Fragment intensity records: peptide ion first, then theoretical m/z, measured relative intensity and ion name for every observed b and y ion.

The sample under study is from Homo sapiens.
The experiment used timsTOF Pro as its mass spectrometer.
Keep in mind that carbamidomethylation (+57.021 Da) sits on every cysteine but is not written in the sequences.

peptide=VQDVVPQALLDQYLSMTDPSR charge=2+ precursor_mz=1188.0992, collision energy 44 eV
{343.161, 511} [b3]
{359.204, 380} [y3]
{442.230, 891} [b4]
{474.231, 511} [y4]
{541.298, 999} [b5]
{575.278, 651} [y5]
{638.351, 921} [b6]
{706.319, 751} [y6]
{766.409, 596} [b7]
{793.351, 914} [y7]
{837.446, 565} [b8]
{906.435, 558} [y8]
{950.531, 534} [b9]
{1069.498, 728} [y9]
{1178.642, 364} [b11]
{1197.557, 596} [y10]
{1306.700, 426} [b12]
{1312.584, 426} [y11]
{1609.789, 287} [y14]

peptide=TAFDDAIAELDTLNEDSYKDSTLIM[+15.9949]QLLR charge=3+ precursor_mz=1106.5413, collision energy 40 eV
{320.160, 587} [b3]
{621.251, 56} [b6]
{676.381, 56} [y5]
{734.336, 999} [b7]
{748.911, 244} [y12^2]
{789.465, 425} [y6]
{805.373, 287} [b8]
{971.483, 412} [y16^2]
{1003.597, 368} [y8]
{1047.499, 325} [b10]
{1078.549, 400} [y18^2]
{1136.062, 612} [y19^2]
{1192.604, 331} [y20^2]
{1257.126, 443} [y21^2]
{1292.644, 768} [y22^2]
{1459.168, 262} [b26^2]
{1573.266, 356} [y27^2]

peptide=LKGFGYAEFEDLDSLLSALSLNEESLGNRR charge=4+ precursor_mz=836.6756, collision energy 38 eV
{299.208, 348} [b3]
{446.276, 449} [b4]
{503.298, 666} [b5]
{537.768, 409} [y9^2]
{571.779, 166} [b10^2]
{594.310, 490} [y10^2]
{629.293, 459} [b11^2]
{637.826, 293} [y11^2]
{666.361, 272} [b6]
{685.835, 368} [b12^2]
{694.368, 434} [y12^2]
{702.401, 177} [y6]
{729.887, 999} [y13^2]
{737.398, 101} [b7]
{743.348, 343} [b13^2]
{773.403, 969} [y14^2]
{786.865, 515} [b14^2]
{829.945, 838} [y15^2]
{831.443, 419} [y7]
{866.441, 479} [b8]
{886.487, 449} [y16^2]
{930.003, 954} [y17^2]
{978.983, 555} [b18^2]
{987.516, 404} [y18^2]
{1013.509, 136} [b9]
{1101.572, 500} [y20^2]
{1142.552, 394} [b10]
{1257.579, 444} [b11]
{1572.722, 282} [b14]

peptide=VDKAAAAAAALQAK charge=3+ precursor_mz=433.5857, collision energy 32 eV
{218.150, 638} [y2]
{346.208, 548} [y3]
{459.293, 555} [y4]
{485.272, 423} [b5]
{530.330, 652} [y5]
{541.304, 999} [b12^2]
{556.309, 888} [b6]
{601.367, 479} [y6]
{627.346, 361} [b7]
{743.441, 458} [y8]
{885.515, 597} [y10]

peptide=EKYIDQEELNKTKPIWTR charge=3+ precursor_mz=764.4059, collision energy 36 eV
{421.208, 468} [b3]
{649.319, 250} [b5]
{672.383, 695} [y5]
{757.920, 726} [y12^2]
{800.478, 585} [y6]
{821.949, 999} [y13^2]
{879.463, 702} [y14^2]
{901.525, 382} [y7]
{936.005, 492} [y15^2]
{1017.536, 983} [y16^2]

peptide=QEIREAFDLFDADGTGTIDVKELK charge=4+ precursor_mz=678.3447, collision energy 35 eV
{258.108, 999} [b2]
{517.334, 973} [y4]
{616.403, 913} [y5]
{731.430, 500} [y6]
{804.370, 456} [b14^2]
{844.514, 973} [y7]
{1097.519, 560} [b20^2]
{1160.652, 646} [y11]

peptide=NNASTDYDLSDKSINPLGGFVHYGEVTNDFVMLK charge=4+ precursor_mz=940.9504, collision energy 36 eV
{229.093, 157} [b2]
{300.130, 317} [b3]
{387.162, 408} [b4]
{391.237, 185} [y3]
{488.210, 220} [b5]
{490.306, 210} [y4]
{603.237, 198} [b6]
{637.374, 229} [y5]
{706.302, 286} [b13^2]
{708.347, 195} [y12^2]
{752.401, 85} [y6]
{762.844, 138} [b14^2]
{766.300, 157} [b7]
{776.877, 72} [y13^2]
{819.866, 292} [b15^2]
{826.411, 308} [y14^2]
{866.444, 198} [y7]
{868.392, 232} [b16^2]
{881.327, 179} [b8]
{899.945, 245} [y15^2]
{924.934, 264} [b17^2]
{928.456, 267} [y16^2]
{953.445, 270} [b18^2]
{956.967, 390} [y17^2]
{967.492, 251} [y8]
{994.411, 101} [b9]
{1013.509, 217} [y18^2]
{1062.035, 999} [y19^2]
{1066.560, 232} [y9]
{1081.443, 116} [b10]
{1105.024, 267} [b21^2]
{1119.057, 214} [y20^2]
{1173.553, 342} [b22^2]
{1175.599, 182} [y21^2]
{1196.470, 82} [b11]
{1252.624, 101} [y11]
{1415.688, 157} [y12]
{1638.724, 151} [b15]

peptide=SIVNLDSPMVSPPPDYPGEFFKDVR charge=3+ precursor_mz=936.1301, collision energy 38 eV
{300.192, 652} [b3]
{414.235, 495} [b4]
{527.319, 547} [b5]
{629.317, 791} [y10^2]
{642.346, 625} [b6]
{729.378, 730} [b7]
{783.883, 999} [y13^2]
{811.446, 504} [y6]
{832.409, 808} [y14^2]
{875.925, 695} [y15^2]
{1039.506, 695} [y18^2]
{1056.539, 365} [b10]
{1083.022, 539} [y19^2]
{1140.536, 391} [y20^2]
{1143.571, 304} [b11]
{1197.078, 721} [y21^2]
{1469.706, 530} [y12]

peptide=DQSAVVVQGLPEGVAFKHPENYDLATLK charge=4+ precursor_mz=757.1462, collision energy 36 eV
{331.125, 468} [b3]
{402.162, 520} [b4]
{469.253, 502} [y8^2]
{501.230, 808} [b5]
{545.366, 924} [y5]
{582.301, 947} [y10^2]
{600.299, 935} [b6]
{699.367, 289} [b7]
{788.412, 653} [y13^2]
{823.456, 271} [y7]
{884.447, 479} [b9]
{901.975, 566} [y16^2]
{1015.023, 999} [y18^2]
{1100.076, 543} [y20^2]
{1163.594, 283} [y10]
{1164.105, 433} [y21^2]
{1213.639, 560} [y22^2]
{1263.174, 254} [y23^2]

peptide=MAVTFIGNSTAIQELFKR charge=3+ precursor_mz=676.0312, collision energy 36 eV
{563.366, 343} [y4]
{596.838, 519} [y10^2]
{682.370, 686} [y12^2]
{692.409, 999} [y5]
{738.912, 610} [y13^2]
{812.446, 541} [y14^2]
{820.468, 366} [y6]
{862.970, 389} [y15^2]
{933.552, 579} [y7]
{1004.589, 206} [y8]
{1105.636, 717} [y9]
{1363.733, 450} [y12]

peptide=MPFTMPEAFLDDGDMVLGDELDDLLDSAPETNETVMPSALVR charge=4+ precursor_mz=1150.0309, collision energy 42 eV
{321.700, 802} [y6^2]
{387.271, 999} [y3]
{608.257, 976} [b5]
{642.393, 779} [y6]
{772.393, 666} [y14^2]
{773.434, 318} [y7]
{834.352, 386} [b7]
{872.502, 659} [y8]
{965.483, 182} [y18^2]
{973.550, 68} [y9]
{1165.542, 197} [b10]

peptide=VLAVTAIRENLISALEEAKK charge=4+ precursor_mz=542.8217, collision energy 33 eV
{275.208, 862} [y2]
{284.197, 999} [b3]
{346.245, 942} [y3]
{475.287, 500} [y4]
{555.350, 72} [b6]
{604.330, 620} [y5]
{788.451, 596} [y7]
{875.483, 266} [y8]
{893.507, 677} [y16^2]
{988.567, 330} [y9]

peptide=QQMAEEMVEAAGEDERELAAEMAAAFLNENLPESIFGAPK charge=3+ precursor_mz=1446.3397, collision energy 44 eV
{315.203, 990} [y3]
{519.293, 999} [y5]
{945.504, 94} [y9]
{1076.439, 320} [b9]
{1331.575, 584} [b25^2]
{1405.109, 575} [b26^2]
{1415.717, 519} [y13]
{1696.758, 735} [b31^2]